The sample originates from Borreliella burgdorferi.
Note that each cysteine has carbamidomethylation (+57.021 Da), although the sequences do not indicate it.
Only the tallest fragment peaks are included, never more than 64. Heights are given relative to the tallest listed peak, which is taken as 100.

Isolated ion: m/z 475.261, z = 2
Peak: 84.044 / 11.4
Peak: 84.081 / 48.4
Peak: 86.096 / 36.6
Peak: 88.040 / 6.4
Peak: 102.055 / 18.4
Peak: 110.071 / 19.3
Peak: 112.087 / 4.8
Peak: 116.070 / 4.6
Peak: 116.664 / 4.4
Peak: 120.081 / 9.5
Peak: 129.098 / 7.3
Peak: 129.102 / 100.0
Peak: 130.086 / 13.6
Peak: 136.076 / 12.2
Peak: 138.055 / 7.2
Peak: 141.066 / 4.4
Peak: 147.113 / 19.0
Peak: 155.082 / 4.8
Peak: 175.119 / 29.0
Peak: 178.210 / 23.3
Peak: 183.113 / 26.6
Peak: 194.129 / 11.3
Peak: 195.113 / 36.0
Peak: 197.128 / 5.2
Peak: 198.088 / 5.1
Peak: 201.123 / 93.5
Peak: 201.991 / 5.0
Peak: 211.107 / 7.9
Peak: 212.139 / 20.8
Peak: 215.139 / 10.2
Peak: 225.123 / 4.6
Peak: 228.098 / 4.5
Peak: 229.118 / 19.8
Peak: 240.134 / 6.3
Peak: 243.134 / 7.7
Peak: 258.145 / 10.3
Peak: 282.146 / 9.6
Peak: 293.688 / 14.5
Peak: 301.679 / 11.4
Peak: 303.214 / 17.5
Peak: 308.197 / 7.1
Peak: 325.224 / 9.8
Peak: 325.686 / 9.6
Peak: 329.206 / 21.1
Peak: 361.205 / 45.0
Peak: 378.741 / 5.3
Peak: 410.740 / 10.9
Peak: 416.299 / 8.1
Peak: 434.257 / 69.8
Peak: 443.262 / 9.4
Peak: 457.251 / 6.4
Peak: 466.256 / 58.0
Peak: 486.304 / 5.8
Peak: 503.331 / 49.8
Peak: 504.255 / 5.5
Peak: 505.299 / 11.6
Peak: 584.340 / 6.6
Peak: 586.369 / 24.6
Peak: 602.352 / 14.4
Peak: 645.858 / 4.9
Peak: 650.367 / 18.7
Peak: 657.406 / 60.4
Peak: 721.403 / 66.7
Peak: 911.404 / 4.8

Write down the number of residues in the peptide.
The peptide is 8 residues long.

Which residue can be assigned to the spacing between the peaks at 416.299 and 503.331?
The spacing of 87.032 matches serine (S), whose residue mass is 87.032.

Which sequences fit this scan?
- EVAM(ox)SIKR	0.99

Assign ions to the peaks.
84.044: imm(E-H2O)
84.081: imm(K-NH3)
86.096: imm(L/I)
102.055: a1
112.087: imm(R-NH3)
175.119: y1
201.123: a2
211.107: b2-H2O
229.118: b2
282.146: b3-H2O
293.688: y5-CH4SO²⁺
303.214: y2
325.686: y5²⁺
329.206: y6-CH4SO²⁺
361.205: y6²⁺
378.741: y7-CH4SO²⁺
410.740: y7²⁺
416.299: y3
443.262: prec-CH4SO²⁺
466.256: prec-H2O²⁺
486.304: y4-NH3
503.331: y4
586.369: y5-CH4SO
650.367: y5
657.406: y6-CH4SO
721.403: y6